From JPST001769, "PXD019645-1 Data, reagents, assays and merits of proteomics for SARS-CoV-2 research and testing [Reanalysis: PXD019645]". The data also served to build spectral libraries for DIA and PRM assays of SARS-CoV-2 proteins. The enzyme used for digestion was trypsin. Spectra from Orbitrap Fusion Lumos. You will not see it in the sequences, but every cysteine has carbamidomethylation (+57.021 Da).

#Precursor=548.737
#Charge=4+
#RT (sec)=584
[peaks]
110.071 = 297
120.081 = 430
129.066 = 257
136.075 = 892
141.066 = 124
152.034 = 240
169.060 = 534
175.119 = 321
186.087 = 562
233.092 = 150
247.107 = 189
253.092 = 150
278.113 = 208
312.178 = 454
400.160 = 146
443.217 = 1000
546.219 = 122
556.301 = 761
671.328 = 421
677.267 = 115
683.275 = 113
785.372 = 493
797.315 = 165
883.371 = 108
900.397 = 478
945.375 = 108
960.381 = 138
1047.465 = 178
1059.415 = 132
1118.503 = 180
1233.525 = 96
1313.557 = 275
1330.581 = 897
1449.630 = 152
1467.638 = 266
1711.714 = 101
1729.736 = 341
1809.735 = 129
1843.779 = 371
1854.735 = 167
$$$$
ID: GQYNFDHPDAFDNDLMHR
ID confidence: 99%
Modified residues: none
Chemical formula: C95H130N28O31S
Calculated mass: 2190.9178 Da
Cleavages seen: 15 of 17
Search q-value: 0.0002
Measured neutral mass: 2190.919 Da
Assigned peaks:
110.071 → imm H
120.081 → imm F
136.075 → imm Y
169.060 → b2-17
175.119 → y1
186.087 → b2
253.092 → int(DH)
278.113 → int(YN)
312.178 → y2
400.160 → int(FDH)
443.217 → y3
546.219 → int(PDAFD)
556.301 → y4
671.328 → y5
785.372 → y6
883.371 → y7-17
900.397 → y7
1047.465 → y8
1118.503 → y9
1233.525 → y10
1313.557 → y11-17
1330.581 → y11
1449.630 → y12-18
1467.638 → y12
1711.714 → y14-18
1729.736 → y14
1843.779 → y15